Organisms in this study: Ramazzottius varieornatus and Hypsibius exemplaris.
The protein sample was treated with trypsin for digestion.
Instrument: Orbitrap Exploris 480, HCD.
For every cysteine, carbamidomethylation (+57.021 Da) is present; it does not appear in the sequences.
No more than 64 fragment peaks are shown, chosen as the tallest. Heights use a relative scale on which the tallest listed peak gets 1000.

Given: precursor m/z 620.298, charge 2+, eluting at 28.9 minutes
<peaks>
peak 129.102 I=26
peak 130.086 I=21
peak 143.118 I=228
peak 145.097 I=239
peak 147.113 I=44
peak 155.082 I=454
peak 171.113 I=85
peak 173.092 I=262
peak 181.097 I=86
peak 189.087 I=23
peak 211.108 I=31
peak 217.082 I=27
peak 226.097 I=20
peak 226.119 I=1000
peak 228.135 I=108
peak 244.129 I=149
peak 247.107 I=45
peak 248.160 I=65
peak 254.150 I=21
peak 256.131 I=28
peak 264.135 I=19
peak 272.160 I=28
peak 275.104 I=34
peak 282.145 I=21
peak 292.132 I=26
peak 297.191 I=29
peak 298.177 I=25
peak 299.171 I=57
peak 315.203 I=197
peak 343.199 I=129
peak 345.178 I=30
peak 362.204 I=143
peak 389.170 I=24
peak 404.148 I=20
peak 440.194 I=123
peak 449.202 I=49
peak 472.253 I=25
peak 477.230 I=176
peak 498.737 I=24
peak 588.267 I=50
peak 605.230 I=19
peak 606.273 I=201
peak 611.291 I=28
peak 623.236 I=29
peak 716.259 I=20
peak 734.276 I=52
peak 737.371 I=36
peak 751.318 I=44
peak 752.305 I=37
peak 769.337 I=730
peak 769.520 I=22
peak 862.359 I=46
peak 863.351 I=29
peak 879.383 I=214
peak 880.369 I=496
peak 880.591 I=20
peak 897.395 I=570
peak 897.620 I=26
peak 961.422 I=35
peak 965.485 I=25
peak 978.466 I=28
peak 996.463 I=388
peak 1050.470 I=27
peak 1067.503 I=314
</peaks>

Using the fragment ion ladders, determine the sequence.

The precursor m/z of 620.298 at charge 2+ translates to a neutral mass of 1238.581 Da.

In the y series, reading runs from the C-terminus and begins at water plus a proton (19.018):
y1 147.113: +128.095 = K
y2 248.160: +101.047 = T
y3 362.204: +114.044 = N
y4 477.230: +115.026 = D
y5 606.273: +129.043 = E
y6 769.337: +163.064 = Y
y7 897.395: +128.058 = Q
y8 996.463: +99.068 = V
y9 1067.503: +71.040 = A
Beyond the last y ion, up to the whole peptide (MH+): 172.09 = maybe A + T; order not shown

From the N-terminus, the b series, with one proton (1.007) as its origin:
b2 173.092: +172.085 = maybe A + T; order not shown
b3 244.129: +71.037 = A
b4 343.199: +99.070 = V

From these steps alone: [172.085]AVQYEDNTK.

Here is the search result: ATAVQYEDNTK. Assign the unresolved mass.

172.085 = AT (calculated 172.085)
Its calculated mass is 1238.578 Da, and the precursor gives 1238.581.

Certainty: high
Peak identities: 129.102 (y1-H2O); 130.086 (y1-NH3); 143.118 (AV-CO internal); 145.097 (a2); 147.113 (y1); 155.082 (b2-H2O); 171.113 (AV internal); 173.092 (b2); 226.119 (b3-H2O); 228.135 (VQ internal); 244.129 (b3); 248.160 (y2); 254.150 (TAV-H2O internal); 264.135 (QY-CO internal); 272.160 (TAV internal); 292.132 (QY internal); 299.171 (AVQ internal); 315.203 (a4); 343.199 (b4); 345.178 (y3-NH3); 362.204 (y3); 440.194 (y7-H2O 2+); 449.202 (y7 2+); 477.230 (y4); 498.737 (y8 2+); 588.267 (y5-H2O); 606.273 (y5); 611.291 (prec-H2O 2+); 752.305 (y6-NH3); 769.337 (y6); 879.383 (y7-H2O); 880.369 (y7-NH3); 897.395 (y7); 996.463 (y8); 1050.470 (y9-NH3); 1067.503 (y9)